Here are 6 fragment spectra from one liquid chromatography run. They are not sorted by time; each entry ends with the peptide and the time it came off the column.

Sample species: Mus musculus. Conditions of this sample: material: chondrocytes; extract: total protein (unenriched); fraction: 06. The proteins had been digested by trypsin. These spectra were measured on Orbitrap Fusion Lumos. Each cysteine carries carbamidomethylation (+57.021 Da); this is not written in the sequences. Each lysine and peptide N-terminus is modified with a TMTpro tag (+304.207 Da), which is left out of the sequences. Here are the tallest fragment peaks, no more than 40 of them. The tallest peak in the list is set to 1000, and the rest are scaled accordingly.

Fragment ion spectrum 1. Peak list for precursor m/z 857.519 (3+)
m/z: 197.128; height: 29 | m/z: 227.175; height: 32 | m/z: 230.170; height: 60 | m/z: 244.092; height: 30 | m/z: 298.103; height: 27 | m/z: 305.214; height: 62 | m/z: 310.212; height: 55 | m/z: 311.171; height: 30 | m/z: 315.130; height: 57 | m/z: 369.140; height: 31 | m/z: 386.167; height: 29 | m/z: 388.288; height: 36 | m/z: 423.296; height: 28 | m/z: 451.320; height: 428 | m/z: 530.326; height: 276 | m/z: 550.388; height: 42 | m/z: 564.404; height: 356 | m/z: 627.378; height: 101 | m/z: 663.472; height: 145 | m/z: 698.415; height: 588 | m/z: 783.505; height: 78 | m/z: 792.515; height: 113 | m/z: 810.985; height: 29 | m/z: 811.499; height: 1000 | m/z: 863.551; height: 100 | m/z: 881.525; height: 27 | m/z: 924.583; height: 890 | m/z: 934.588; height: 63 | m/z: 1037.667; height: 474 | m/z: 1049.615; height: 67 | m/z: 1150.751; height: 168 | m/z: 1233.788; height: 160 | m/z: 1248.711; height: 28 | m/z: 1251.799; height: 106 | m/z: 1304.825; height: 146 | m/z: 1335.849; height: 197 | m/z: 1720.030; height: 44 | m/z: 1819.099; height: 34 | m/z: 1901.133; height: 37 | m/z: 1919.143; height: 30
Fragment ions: 451.320 (y1 +K); 564.404 (y2 +L); 663.472 (y3 +V); 792.515 (y4 +E); 863.551 (y5 +A); 934.588 (y6 +A); 1049.615 (y7 +D); 1248.711 (y9 +AQ); 530.326 (b2 +PQ); 627.378 (b3 +P); 698.415 (b4 +A); 811.499 (b5 +I); 924.583 (b6 +L); 1037.667 (b7 +L); 1150.751 (b8 +L); 1251.799 (b9 +T); 1233.788 (b9-H2O); 1304.825 (b10-H2O); 783.505 (a5); 227.175 (int IL); 244.092 (int QD); 315.130 (int AQD); 386.167 (int AAQD); 305.214 (tag ion)
Proposed peptides:
1. PQPAILLLTAAQDAAEVLK | very strong, 99%
RT (min): 133.8

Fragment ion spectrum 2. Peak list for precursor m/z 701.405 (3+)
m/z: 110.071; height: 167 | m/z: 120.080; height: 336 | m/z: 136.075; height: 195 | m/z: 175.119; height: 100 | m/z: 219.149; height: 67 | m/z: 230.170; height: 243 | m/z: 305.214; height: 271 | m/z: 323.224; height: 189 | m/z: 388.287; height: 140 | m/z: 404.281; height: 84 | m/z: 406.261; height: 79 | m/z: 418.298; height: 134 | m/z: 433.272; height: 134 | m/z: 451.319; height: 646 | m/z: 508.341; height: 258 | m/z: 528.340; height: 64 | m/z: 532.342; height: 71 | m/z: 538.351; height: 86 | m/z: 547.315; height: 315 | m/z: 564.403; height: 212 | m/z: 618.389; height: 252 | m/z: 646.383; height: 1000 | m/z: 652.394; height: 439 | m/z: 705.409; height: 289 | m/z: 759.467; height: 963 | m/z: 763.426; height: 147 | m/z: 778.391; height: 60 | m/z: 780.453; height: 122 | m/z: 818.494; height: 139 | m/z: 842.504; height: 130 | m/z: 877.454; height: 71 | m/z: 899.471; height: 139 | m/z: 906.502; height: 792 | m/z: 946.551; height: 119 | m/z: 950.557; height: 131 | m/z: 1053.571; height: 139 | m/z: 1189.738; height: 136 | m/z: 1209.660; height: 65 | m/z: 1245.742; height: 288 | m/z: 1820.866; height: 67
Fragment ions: 451.319 (y1 +K); 508.341 (y2 +G); 652.394 (y4 +GS); 780.453 (y5 +Q); 950.557 (y7 +GL); 433.272 (b1 +Q); 547.315 (b2 +N); 646.383 (b3 +V); 759.467 (b4 +I); 906.502 (b5 +M(+15.99)); 1053.571 (b6 +F); 1209.660 (b8 +VG); 763.426 (y5-NH3); 842.504 (b5-CH4SO); 618.389 (a3); 120.080 (imm(F)); 305.214 (tag ion)
Proposed peptides:
1. QNVIM(+15.99)FVGLQGSGK | very strong, 99%
RT (min): 97.0

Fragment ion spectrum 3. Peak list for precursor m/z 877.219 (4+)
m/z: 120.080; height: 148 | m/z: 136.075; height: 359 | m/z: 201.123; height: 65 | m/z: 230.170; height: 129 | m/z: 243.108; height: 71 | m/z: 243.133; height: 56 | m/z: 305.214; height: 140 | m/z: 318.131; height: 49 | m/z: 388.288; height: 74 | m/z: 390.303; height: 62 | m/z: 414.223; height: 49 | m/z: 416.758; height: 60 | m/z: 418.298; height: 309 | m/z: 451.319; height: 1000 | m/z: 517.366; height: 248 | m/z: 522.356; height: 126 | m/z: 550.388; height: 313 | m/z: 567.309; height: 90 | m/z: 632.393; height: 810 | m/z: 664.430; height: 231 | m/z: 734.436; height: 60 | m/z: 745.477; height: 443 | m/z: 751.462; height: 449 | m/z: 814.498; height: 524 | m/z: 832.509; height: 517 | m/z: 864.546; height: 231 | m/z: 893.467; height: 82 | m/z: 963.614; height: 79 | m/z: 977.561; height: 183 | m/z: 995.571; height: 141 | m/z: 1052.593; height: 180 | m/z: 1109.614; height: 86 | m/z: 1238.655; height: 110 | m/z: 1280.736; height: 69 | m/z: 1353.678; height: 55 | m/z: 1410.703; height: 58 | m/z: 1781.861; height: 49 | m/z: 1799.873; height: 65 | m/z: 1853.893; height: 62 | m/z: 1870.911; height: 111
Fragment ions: 451.319 (y1 +K); 550.388 (y2 +V); 664.430 (y3 +N); 751.462 (y4 +S); 864.546 (y5 +L); 963.614 (y6 +V); 1280.736 (y9 +STE); 418.298 (b1 +L); 517.366 (b2 +V); 632.393 (b3 +D); 745.477 (b4 +I); 832.509 (b5 +S); 995.571 (b6 +Y); 1052.593 (b7 +G); 1109.614 (b8 +G); 1238.655 (b9 +E); 1353.678 (b10 +N(+0.98)); 1410.703 (b11 +G); 1799.873 (b14 +FNQ); 1870.911 (b15 +A); 734.436 (y4-NH3); 814.498 (b5-H2O); 977.561 (b6-H2O); 1781.861 (b14-H2O); 1853.893 (b15-NH3); 390.303 (a1); 201.123 (int IS); 243.108 (int NQ); 243.133 (int IE); 318.131 (int STE); 120.080 (imm(F)); 136.075 (imm(Y)); 305.214 (tag ion)
Proposed peptides:
1. LVDISYGGEN(+0.98)GFNQAIELSTEVLSNVK | very strong, 98%
RT (min): 132.5

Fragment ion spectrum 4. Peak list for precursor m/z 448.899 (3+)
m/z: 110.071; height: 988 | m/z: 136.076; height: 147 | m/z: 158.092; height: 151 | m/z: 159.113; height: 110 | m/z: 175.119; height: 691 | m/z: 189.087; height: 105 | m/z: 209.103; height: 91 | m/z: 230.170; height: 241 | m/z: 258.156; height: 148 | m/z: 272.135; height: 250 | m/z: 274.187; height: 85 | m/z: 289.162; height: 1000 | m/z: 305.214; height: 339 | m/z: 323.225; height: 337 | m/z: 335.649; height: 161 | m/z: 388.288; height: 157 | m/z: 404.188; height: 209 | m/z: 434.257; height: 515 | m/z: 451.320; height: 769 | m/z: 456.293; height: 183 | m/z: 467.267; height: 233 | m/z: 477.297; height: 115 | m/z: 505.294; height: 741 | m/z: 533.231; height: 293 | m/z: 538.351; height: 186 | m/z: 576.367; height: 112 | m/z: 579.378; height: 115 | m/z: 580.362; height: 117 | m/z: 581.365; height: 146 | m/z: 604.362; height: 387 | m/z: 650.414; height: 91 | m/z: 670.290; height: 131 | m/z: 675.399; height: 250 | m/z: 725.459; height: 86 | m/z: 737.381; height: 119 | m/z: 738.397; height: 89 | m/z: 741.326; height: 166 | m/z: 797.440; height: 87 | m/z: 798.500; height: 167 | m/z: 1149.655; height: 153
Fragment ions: 175.119 (y1 +R); 289.162 (y2 +N); 404.188 (y3 +N(+0.98)); 533.231 (y4 +E); 670.290 (y5 +H); 335.649 (y5++); 741.326 (y6 +A); 434.257 (b1 +E); 505.294 (b2 +A); 604.362 (b3 +V); 675.399 (b4 +A); 158.092 (y1-NH3); 272.135 (y2-NH3); 477.297 (a2); 576.367 (a3); 209.103 (int AH); 110.071 (imm(H)); 305.214 (tag ion)
Proposed peptides:
1. EAVAHEN(+0.98)NR | very strong, 99%
RT (min): 21.4

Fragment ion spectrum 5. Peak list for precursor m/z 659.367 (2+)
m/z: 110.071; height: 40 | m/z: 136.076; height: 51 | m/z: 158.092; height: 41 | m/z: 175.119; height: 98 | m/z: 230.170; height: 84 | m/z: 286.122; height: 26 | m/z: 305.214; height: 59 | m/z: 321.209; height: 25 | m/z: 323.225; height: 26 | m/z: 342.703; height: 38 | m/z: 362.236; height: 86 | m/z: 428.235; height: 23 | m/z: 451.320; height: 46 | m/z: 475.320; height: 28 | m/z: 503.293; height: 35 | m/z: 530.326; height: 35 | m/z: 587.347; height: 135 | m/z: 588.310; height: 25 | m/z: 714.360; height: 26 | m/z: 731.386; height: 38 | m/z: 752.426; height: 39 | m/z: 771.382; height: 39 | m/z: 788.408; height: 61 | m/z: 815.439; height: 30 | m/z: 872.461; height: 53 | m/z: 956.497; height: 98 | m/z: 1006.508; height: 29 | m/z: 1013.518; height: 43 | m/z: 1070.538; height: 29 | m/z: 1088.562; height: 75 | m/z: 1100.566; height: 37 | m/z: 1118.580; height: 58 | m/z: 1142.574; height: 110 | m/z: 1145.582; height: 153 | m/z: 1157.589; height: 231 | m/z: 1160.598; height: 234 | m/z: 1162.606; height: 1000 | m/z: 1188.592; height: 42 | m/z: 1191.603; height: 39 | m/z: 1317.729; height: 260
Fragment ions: 175.119 (y1 +R); 503.293 (y5); 731.386 (y7 +PM); 788.408 (y8 +G); 956.497 (y10 +PA); 362.236 (b1 +G); 530.326 (b3 +PA); 587.347 (b4 +G); 815.439 (b6 +PM); 872.461 (b7 +G); 158.092 (y1-NH3); 714.360 (y7-NH3); 771.382 (y8-NH3); 1317.729 (p); 286.122 (int GPM); 305.214 (tag ion)
Proposed peptides:
1. GPAGPMGLTGR | very strong, 99%
RT (min): 60.7

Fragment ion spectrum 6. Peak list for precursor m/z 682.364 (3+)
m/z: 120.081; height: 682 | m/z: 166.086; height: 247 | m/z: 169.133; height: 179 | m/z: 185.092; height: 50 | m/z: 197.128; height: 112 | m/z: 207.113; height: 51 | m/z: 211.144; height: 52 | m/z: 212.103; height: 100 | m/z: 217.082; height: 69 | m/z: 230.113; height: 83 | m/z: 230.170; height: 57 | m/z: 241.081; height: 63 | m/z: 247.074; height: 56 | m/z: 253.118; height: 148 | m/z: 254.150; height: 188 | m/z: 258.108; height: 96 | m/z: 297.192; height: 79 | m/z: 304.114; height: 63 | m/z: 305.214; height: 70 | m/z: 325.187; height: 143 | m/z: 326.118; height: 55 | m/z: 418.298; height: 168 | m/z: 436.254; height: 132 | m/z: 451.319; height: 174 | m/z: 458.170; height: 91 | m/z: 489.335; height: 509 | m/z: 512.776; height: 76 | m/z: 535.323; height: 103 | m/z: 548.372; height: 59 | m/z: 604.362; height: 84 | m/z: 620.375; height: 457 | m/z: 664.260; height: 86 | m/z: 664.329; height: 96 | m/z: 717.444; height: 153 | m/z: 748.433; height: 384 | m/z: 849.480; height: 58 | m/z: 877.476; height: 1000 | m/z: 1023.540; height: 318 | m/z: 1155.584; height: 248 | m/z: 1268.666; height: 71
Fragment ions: 166.086 (y1 +F); 253.118 (y2 +S); 664.329 (y7); 418.298 (b1 +L); 489.335 (b2 +A); 620.375 (b3 +M); 748.433 (b4 +Q); 877.476 (b5 +E); 1155.584 (b7 +FM); 1268.666 (b8 +I); 849.480 (a5); 169.133 (int PV-CO); 197.128 (int PV); 211.144 (int LP); 230.113 (int QE-CO); 254.150 (int PVG); 258.108 (int QE); 325.187 (int PVGA); 120.081 (imm(F)); 305.214 (tag ion)
Proposed peptides:
1. LAMQEFMILPVGASSF | very strong, 99%
RT (min): 132.9